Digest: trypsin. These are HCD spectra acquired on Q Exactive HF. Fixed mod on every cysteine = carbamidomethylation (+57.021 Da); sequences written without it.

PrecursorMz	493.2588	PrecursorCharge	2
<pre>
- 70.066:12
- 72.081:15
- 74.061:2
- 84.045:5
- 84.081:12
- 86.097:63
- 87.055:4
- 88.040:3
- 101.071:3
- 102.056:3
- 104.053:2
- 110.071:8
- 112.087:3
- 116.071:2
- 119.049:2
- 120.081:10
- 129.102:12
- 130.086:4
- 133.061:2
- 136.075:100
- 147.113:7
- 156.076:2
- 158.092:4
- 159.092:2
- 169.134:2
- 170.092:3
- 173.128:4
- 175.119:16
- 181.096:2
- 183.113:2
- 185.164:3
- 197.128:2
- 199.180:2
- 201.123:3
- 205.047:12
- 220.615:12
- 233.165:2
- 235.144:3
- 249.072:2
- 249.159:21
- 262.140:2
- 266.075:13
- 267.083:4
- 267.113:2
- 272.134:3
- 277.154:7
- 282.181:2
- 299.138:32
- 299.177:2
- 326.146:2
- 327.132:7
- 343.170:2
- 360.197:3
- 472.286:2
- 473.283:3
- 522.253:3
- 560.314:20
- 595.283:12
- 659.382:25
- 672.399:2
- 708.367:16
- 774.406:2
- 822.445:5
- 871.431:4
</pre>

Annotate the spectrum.
72.081 imm. V, 86.097 imm. L/I, 87.055 imm. N, 112.087 imm. R-NH3, 136.075 imm. Y, 158.092 y1-NH3+, 173.128 int SL-CO, 175.119 y1+, 183.113 int SL-H2O, 201.123 int SL, 272.134 y2-NH3+, 299.138 a2+, 327.132 b2+, 343.170 y3-NH3+, 360.197 y3+, 473.283 y4+, 560.314 y5+, 659.382 y6+, 822.445 y7+

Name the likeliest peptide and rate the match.
YYVSLANR
Confidence in the match: 99%

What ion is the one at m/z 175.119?
The peak at m/z 175.119 is assigned to y1+, which represents the last residue (R), charge 1+.

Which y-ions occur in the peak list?
y1, y3, y4, y5, y6 and y7.

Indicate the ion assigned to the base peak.
m/z 136.075 is imm. Y: the immonium ion of tyrosine.

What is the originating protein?
Protein transport protein SEC23 (pfsec23, Q8IB60), residues 323 to 330.